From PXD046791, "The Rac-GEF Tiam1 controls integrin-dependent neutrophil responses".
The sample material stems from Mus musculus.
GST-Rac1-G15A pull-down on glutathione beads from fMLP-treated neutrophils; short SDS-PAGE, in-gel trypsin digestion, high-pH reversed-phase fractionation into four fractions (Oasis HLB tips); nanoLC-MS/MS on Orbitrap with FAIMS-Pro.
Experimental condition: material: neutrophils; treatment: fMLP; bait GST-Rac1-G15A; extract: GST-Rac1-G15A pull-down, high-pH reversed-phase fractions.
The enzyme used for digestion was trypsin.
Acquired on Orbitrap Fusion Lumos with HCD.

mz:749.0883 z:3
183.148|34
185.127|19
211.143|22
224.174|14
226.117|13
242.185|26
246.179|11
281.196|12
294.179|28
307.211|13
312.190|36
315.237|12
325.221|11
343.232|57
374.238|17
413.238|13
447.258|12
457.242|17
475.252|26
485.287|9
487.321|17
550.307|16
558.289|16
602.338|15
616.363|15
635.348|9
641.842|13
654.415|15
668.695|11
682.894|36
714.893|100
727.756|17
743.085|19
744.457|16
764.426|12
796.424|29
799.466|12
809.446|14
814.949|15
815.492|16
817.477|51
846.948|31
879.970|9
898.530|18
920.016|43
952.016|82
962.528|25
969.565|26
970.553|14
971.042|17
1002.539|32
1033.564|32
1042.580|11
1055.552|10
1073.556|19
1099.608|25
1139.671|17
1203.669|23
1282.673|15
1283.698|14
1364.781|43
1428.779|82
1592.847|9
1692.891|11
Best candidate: KLTPITYPQGLAM[+15.9949]AKEIGAVK 99%
Mods: oxidation on M13 | Calculated mass: 2244.2552 Da | Error: -5.4 ppm | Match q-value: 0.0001 | Protein: Ras-related C3 botulinum toxin substrate 1 (Rac1, P63001) | Taxon: Mus musculus | Precursor neutral mass: 2244.243 Da
Annotation:
183.148: int PI-CO
185.127: int LA
211.143: int PI
224.174: b(2)-H2O+
226.117: int PQ
242.185: b(2)+
246.179: y(2)+
294.179: int LTP-H2O
312.190: int LTP
315.237: a(3)+
325.221: b(3)-H2O+
343.232: b(3)+
374.238: y(4)+
413.238: int TPIT
475.252: int PITY
487.321: y(5)+
550.307: b(10)++
602.338: y(12)++
616.363: y(6)+
654.415: b(6)+
668.695: y(19)+++
682.894: y(14)-CH4SO++
714.893: y(14)++
727.756: precursor-CH4SO+++
743.085: precursor-H2O+++
744.457: y(7)+
764.426: y(15)-CH4SO++
796.424: y(15)++
799.466: b(7)-H2O+
814.949: y(16)-CH4SO++
815.492: y(8)+
817.477: b(7)+
846.948: y(16)++
879.970: b(16)++
898.530: y(9)-CH4SO+
920.016: y(18)-CH4SO++
952.016: y(18)++
962.528: y(9)+
969.565: y(10)-CH4SO+
1002.539: y(19)++
1033.564: y(10)+
1042.580: b(9)+
1099.608: b(10)+
1139.671: y(12)-CH4SO+
1203.669: y(12)+
1364.781: y(14)-CH4SO+
1428.779: y(14)+
1692.891: y(16)+